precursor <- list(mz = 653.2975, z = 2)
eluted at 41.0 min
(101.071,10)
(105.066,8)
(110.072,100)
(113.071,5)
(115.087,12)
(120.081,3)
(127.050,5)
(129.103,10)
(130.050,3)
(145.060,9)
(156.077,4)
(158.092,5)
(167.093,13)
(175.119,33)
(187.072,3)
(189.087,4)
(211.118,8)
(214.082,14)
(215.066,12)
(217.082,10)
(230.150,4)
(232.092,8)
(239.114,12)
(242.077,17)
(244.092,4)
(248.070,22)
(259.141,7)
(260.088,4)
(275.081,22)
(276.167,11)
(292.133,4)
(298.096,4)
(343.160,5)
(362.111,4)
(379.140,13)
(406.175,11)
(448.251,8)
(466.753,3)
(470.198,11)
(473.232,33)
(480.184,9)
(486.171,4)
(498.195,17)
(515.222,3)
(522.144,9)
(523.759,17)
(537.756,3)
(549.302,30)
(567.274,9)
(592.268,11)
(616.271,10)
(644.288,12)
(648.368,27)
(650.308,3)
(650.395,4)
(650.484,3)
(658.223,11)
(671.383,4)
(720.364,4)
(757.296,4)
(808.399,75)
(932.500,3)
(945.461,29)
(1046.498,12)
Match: (+57.02)-DSTHC(+57.02)VTTATR
Reliability: 90%
PTMs: carbamidomethylation on the N-terminus and carbamidomethylation on C5
Precursor mass error: +1.9 ppm
Matched intensity: 67%
Bond coverage: 9 of 10
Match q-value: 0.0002
Neutral mass: 1304.580 Da
Annotated peaks:
110.072 H immonium
808.399 y7
175.119 y1
473.232 y8(2+)
549.302 y5
945.461 y8
648.368 y6
498.195 b4
523.759 y9(2+)
242.077 b2-H2O
644.288 precursor-H2O(2+)
1046.498 y9
239.114 int(TH)
276.167 y2
470.198 a4
658.223 b5
145.060 a1
480.184 b4-H2O
567.274 y10(2+)
448.251 y4
232.092 a2
211.118 int(TH-CO)
259.141 y2-NH3
158.092 y1-NH3
260.088 b2
757.296 b6
298.096 int(HC(+57.02))
189.087 int(ST)

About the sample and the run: Species sampled: Homo sapiens. The study evaluates tape stripping of the stratum corneum as a non-invasive way to profile the skin proteome in actinic keratosis. Tape strips from lesional and normal skin of five patients were analysed by label-free LC-MS/MS, each in two technical replicate injections. The proteins underwent trypsin digestion. MS instrument: Q Exactive | fragmentation: HCD.